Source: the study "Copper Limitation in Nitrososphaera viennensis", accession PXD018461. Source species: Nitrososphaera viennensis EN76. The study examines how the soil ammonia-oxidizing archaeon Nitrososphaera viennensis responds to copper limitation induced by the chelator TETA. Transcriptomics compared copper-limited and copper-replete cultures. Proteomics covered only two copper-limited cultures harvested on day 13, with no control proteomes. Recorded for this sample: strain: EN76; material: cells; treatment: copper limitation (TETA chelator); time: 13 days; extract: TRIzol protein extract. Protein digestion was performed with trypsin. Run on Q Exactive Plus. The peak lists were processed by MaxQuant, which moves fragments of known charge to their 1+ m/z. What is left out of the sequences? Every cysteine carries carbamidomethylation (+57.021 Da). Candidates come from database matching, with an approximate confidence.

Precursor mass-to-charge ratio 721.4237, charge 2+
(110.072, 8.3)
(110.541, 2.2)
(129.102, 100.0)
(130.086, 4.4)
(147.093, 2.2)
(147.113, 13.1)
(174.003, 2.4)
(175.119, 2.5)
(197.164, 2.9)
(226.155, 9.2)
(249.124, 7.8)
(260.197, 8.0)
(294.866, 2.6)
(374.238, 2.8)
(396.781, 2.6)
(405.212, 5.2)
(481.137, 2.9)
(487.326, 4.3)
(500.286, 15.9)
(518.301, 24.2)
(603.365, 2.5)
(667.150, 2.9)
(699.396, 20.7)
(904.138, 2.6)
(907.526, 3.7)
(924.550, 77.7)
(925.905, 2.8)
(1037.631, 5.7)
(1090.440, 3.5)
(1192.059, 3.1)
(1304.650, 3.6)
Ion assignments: 147.113 = y1, 260.197 = y2, 374.238 = y3, 487.326 = y4, 699.396 = y6, 924.550 = y8, 1037.631 = y9, 405.212 = b3, 518.301 = b4, 129.102 = y1-H2O, 130.086 = y1-NH3, 907.526 = y8-NH3, 500.286 = b4-H2O, 249.124 = a2, 226.155 = int. PK
Top hit: EFKLPKPDINLK
Chance of being right: 0.99
Modified residues: none
Molecular formula: C68H112N16O18
Monoisotopic mass: 1440.8341 Da
Mass error: -0.8 ppm
Explained intensity: 86%
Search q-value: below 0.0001
Species: Nitrososphaera viennensis
Neutral mass: 1440.833 Da
Order not shown by the fragments: E1-K3, P5-K6, P7-D8